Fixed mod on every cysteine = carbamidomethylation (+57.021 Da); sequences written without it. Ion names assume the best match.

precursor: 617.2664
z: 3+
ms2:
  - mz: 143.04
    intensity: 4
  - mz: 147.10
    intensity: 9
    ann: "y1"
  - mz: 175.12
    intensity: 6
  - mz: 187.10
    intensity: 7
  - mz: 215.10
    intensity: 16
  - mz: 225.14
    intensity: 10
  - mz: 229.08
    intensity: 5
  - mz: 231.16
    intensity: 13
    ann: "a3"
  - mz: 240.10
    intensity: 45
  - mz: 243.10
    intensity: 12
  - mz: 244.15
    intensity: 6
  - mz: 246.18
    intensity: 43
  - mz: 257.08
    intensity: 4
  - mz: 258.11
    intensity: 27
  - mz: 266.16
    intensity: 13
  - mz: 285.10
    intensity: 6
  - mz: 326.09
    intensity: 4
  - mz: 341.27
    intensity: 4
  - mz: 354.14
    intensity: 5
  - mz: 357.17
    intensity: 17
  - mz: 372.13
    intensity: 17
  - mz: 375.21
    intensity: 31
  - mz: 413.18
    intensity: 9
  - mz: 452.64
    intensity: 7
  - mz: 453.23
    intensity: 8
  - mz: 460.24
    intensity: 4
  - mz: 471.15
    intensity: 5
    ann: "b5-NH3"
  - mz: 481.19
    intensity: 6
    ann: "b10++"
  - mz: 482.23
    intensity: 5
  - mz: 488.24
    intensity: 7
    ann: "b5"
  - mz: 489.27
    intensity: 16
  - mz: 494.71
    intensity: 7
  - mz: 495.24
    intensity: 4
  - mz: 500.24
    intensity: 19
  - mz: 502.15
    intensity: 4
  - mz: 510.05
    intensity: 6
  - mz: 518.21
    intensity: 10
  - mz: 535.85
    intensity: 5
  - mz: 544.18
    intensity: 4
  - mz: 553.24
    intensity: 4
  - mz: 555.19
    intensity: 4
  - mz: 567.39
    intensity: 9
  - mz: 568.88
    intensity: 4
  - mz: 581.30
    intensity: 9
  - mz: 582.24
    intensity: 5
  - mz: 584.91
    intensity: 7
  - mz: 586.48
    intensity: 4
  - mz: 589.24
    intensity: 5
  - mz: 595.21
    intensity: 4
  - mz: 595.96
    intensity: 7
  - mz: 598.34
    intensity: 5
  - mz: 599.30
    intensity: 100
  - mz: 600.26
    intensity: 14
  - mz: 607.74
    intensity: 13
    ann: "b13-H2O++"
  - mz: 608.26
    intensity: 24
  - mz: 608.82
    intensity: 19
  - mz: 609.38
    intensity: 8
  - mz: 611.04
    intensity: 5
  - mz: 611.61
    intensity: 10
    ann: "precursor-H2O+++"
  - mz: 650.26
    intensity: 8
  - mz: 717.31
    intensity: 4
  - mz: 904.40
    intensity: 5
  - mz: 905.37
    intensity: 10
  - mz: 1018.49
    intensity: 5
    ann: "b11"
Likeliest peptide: NGSNDASLDSGVDMNEPK
Confidence: more likely than not, 65%
Competing matches: another sequence or form [less likely, 35%]
Precursor neutral mass: 1848.777 Da

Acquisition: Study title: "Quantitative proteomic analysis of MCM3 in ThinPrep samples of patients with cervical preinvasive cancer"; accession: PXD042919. This one is from Homo sapiens. Sample conditions: material: cervical cytology cells (ThinPrep liquid-based sample); method: Orbitrap Fusion Lumos, DDA. Digestion of the proteins employed trypsin. Expect fragment mass errors of up to 0.5 m/z.